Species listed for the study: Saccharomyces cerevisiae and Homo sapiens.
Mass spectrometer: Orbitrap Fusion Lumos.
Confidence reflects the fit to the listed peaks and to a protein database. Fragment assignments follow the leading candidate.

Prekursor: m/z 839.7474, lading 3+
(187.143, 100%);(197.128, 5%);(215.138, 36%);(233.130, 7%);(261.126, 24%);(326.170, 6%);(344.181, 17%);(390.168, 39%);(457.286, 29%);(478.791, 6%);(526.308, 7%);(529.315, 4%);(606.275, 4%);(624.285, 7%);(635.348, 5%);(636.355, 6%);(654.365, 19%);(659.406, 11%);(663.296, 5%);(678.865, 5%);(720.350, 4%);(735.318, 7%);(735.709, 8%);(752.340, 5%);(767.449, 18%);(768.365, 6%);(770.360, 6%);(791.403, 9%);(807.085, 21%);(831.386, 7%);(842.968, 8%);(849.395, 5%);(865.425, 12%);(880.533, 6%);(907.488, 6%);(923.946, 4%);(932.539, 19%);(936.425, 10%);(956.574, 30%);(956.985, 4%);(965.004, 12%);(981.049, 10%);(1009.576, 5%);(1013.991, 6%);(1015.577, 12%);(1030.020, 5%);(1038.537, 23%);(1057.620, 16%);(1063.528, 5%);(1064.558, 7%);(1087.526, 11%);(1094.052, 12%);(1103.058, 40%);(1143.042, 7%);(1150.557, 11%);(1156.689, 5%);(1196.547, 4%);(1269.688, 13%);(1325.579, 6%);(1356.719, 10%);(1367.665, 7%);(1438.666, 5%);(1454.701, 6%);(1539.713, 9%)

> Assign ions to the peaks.
a2: 187.143
y19-H3PO4++: 1103.058
int PYE: 390.168
b2: 215.138
y4: 457.286
int PY: 261.126
y18-H3PO4++: 1038.537
precursor-H3PO4+++: 807.085
y6-H3PO4: 654.365
y7-H3PO4: 767.449
b3: 344.181
y11-H3PO4: 1269.688
y7: 865.425
y17-H3PO4++: 965.004
b10: 1150.557
y18++: 1087.526
y12-H3PO4: 1356.719
b13: 1539.713
y15-H3PO4++: 842.968
y5: 624.285
y19-H2O++: 1143.042
int PY-CO: 233.130
y11: 1367.665
y5-H3PO4: 526.308
b6: 735.318
y19+++: 768.365
y12: 1454.701
y8-H3PO4: 880.533
y16-H3PO4++: 907.488
y17++: 1013.991
b13++: 770.360
b3-H2O: 326.170
b9: 1063.528
y9-H3PO4: 1009.576
y11-H3PO4++: 635.348
b2-H2O: 197.128
y6: 752.340
y12-H3PO4++: 678.865
b5: 606.275

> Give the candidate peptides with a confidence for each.
TIEFDESKLSPYEILQS[+79.9663]PGRK
Posterior probability: 0.99